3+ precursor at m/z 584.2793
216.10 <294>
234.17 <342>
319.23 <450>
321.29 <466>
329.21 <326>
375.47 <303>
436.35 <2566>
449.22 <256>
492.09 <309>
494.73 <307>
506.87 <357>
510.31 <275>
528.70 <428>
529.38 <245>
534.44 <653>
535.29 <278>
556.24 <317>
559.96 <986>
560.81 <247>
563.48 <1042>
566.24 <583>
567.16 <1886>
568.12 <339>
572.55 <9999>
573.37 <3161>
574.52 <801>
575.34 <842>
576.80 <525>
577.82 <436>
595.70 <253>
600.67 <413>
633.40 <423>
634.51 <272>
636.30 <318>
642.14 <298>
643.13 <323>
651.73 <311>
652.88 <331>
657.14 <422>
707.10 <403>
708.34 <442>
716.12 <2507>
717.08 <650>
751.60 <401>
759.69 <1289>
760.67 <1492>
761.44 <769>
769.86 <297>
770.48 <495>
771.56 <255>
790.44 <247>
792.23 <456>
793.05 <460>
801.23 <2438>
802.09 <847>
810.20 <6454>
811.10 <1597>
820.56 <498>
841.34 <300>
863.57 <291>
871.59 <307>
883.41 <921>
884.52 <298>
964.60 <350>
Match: NGFIQSLKDDPSQSTN (99%)
Modifications: none; Precursor mass error: -0.5 ppm; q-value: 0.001; Neutral mass: 1749.816 Da
Assignments:
* 810.20 = b15++
* 716.12 = b13++
* 801.23 = b15-H2O++
* 760.67 = b7+
* 759.69 = b14++
* 559.96 = b10++
* 321.29 = y3+
* 319.23 = b3+
* 633.40 = y6+
* 234.17 = y2+
* 863.57 = y8+
* 449.22 = y4+

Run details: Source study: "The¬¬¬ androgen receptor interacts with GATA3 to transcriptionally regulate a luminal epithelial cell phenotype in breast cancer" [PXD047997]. The sample was prepared from Homo sapiens. Sample conditions: material: breast cancer cell line chromatin; extract: chromatin immunoprecipitation (RIME). The protease used was trypsin. The instrument was LTQ Orbitrap Velos, and the fragmentation method was CID. Fragment masses are of low resolution, good to about 0.5 m/z.